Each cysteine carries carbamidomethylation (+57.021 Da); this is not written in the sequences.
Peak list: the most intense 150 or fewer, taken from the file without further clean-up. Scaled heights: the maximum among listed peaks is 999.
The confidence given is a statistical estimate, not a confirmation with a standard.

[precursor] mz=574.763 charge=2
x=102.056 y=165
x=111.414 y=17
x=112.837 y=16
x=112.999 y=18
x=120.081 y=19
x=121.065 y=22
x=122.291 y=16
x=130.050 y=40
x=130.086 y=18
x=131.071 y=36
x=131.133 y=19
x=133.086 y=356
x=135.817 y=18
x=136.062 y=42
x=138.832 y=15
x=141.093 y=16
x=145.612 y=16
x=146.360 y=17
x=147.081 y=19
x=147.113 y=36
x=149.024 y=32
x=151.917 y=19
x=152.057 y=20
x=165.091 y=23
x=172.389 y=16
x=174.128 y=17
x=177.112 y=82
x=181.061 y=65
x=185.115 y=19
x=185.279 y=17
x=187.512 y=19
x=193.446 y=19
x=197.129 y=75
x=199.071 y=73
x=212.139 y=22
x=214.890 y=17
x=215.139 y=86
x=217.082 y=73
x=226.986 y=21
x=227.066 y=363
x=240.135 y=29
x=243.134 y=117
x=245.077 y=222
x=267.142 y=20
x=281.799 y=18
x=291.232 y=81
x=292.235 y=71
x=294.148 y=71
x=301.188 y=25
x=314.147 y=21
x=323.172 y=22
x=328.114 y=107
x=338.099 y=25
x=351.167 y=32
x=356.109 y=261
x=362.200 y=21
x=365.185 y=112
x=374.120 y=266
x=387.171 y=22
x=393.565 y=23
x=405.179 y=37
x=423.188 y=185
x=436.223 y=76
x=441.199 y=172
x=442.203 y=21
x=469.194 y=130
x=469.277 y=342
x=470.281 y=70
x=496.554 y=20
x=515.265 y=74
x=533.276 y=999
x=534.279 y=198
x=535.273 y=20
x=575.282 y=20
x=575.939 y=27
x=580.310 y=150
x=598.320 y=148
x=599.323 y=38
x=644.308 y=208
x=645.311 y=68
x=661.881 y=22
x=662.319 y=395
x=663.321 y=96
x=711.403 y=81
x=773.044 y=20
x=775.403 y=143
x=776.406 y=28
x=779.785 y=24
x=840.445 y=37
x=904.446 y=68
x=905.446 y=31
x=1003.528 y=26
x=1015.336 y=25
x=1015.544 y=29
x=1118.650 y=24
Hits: {"EDEIEPAAM(ox)K": "near certain, 99%"}
PTMs: oxidation on M9; Molecular formula: C47H77N11O20S; Calculated mass: 1147.5067 Da; Source protein: Nucleolin (NCL, P19338); Position in protein: 167-176; Protein's organism: Homo sapiens; Measured neutral mass: 1147.511 Da; Order taken from the database: E1-D2
Peak annotations:
147.113: y1
294.148: y2
365.185: y3
436.223: y4
533.276: y5
267.142: y5^2
662.319: y6
775.403: y7
904.446: y8
245.077: b2
374.120: b3
130.086: y1-NH3
301.188: y3-CH4SO
469.277: y5-CH4SO
598.320: y6-CH4SO
644.308: y6-H2O
711.403: y7-CH4SO
840.445: y8-CH4SO
227.066: b2-H2O
356.109: b3-H2O
469.194: b4-H2O
102.056: a1
217.082: a2
215.139: internal EI-CO
240.135: internal PAA
243.134: internal EI
387.171: internal PAAM(ox)
470.281: y5-CH4SO iso1
534.279: y5 iso1
599.323: y6-CH4SO iso1
645.311: y6-H2O iso1
663.321: y6 iso1
776.406: y7 iso1
905.446: y8 iso1

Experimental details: The sample was obtained from Homo sapiens. Experimental condition: strain: SH-SY5Y; material: cells; genotype: tetracycline-inducible TrkA expression, induced; treatment: NGF, unstimulated control (SILAC mix); method: Q Exactive, triple SILAC labelling; extract: phosphopeptides, SCX fractionation and TiO2 enrichment; silac time points: 0, 10, 45 min; fraction: SCX S02_S12. Method used for fragmentation: HCD.